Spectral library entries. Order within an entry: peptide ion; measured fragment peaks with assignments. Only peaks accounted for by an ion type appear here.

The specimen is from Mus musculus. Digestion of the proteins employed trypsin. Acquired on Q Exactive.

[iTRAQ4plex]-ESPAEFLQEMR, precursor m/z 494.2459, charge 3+
102.055 : 12 (immonium E)
120.081 : 100 (immonium F)
145.109 : 17 (intact tag)
158.092 : 16 (y1-NH3)
175.119 : 43 (y1)
273.129 : 9 (y4-H2O 2+)
274.151 : 17 (b1)
289.133 : 12 (y2-NH3)
306.159 : 48 (y2)
361.184 : 50 (b2)
435.202 : 29 (y3)
501.279 : 12 (a4)
529.274 : 52 (b4)
545.249 : 11 (y4-H2O)
546.234 : 22 (y4-NH3)
563.261 : 84 (y4)
630.322 : 15 (a5)
658.317 : 97 (b5)
676.345 : 48 (y5)
777.393 : 9 (a6)
805.386 : 28 (b6)
823.414 : 22 (y6)
Probability: 99%

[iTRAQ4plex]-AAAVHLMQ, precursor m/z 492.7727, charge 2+
110.071 : 58 (immonium H)
130.050 : 8 (y1-NH3)
145.109 : 19 (intact tag)
147.076 : 24 (y1)
251.150 : 5 (int HL)
278.117 : 10 (y2)
287.183 : 4 (b2)
297.677 : 76 (b5 2+)
354.219 : 9 (b6 2+)
358.221 : 53 (b3)
429.294 : 13 (a4)
457.289 : 100 (b4)
566.353 : 9 (a5)
594.348 : 20 (b5)
Probability: 98%

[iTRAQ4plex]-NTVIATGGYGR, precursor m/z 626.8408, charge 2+
136.076 : 18 (immonium Y)
145.108 : 17 (intact tag)
158.092 : 14 (y1-NH3)
175.119 : 24 (y1)
215.114 : 13 (y2-NH3)
216.098 : 11 (int TGG)
231.157 : 11 (a1)
259.152 : 36 (b1)
332.205 : 11 (a2)
342.189 : 15 (b2-H2O)
360.200 : 48 (b2)
378.177 : 13 (y3-NH3)
431.274 : 21 (a3)
441.258 : 12 (b3-H2O)
459.268 : 40 (b3)
492.219 : 10 (y5-NH3)
509.246 : 21 (y5)
572.353 : 21 (b4)
593.267 : 8 (y6-NH3)
610.294 : 31 (y6)
643.389 : 7 (b5)
664.305 : 11 (y7-NH3)
681.331 : 79 (y7)
794.415 : 100 (y8)
893.484 : 39 (y9)
994.531 : 54 (y10)
Probability: 99%

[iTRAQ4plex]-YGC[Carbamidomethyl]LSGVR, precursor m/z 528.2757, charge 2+
136.076 : 91 (immonium Y)
145.109 : 85 (intact tag)
158.092 : 25 (y1-NH3)
175.119 : 91 (y1)
308.173 : 19 (b1)
418.241 : 16 (y4)
525.225 : 27 (b3)
748.377 : 100 (y7)
782.363 : 24 (b6)
Probability: 99%

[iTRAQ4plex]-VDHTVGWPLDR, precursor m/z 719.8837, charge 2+
110.071 : 45 (immonium H)
145.108 : 52 (intact tag)
158.092 : 11 (y1-NH3)
159.091 : 16 (immonium W)
175.119 : 100 (y1)
216.182 : 11 (a1)
239.113 : 8 (int HT)
244.178 : 10 (b1)
253.093 : 14 (int DH)
326.170 : 14 (int PLD)
359.204 : 48 (b2)
468.270 : 16 (a3)
483.256 : 31 (y4-NH3)
496.263 : 14 (b3)
500.282 : 31 (y4)
579.299 : 19 (b4-H2O)
597.311 : 9 (b4)
678.373 : 7 (b5-H2O)
743.384 : 39 (y6)
753.402 : 10 (b6)
842.452 : 35 (y7)
943.500 : 36 (y8)
1080.559 : 50 (y9)
1195.586 : 23 (y10)
Probability: 99%